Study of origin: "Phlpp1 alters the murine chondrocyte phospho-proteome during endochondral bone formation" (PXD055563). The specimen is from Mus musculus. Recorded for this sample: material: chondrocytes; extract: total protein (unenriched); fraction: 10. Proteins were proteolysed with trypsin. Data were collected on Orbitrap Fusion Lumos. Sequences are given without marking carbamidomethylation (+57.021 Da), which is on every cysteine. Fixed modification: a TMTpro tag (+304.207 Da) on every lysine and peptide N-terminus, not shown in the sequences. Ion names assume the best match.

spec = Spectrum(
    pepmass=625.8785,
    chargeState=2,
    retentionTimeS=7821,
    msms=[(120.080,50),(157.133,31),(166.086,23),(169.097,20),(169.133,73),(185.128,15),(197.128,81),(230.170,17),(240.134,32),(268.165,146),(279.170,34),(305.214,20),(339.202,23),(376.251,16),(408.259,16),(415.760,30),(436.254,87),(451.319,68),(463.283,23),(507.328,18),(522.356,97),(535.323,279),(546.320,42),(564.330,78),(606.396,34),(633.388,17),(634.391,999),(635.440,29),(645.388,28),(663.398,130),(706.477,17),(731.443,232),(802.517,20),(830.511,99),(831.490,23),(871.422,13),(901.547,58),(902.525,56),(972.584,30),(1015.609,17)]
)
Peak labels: 166.086 y1; 279.170 y2; 436.254 b1; 535.323 b2; 634.391 b3; 731.443 b4; 830.511 b5; 901.547 b6; 972.584 b7; 408.259 a1; 507.328 a2; 606.396 a3; 802.517 a5; 157.133 internal AL-28; 169.133 internal VP-28; 185.128 internal AL; 197.128 internal VP; 268.165 internal PVA; 339.202 internal PVAA; 120.080 Imm-F; 305.214 intact tag
Peptide candidates: {"MVVPVAALF": "very high"}
Molecular formula: C54[13C]7H100N10[15N]2O13S
Calculated monoisotopic mass: 1249.7429 Da
Precursor mass error: -0.4 ppm
Intensity explained: 76%
Bond coverage: 8 of 8
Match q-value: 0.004
Observed mass: 1249.742 Da
Termini: one end was not made by the enzyme
Order not shown by the fragments: none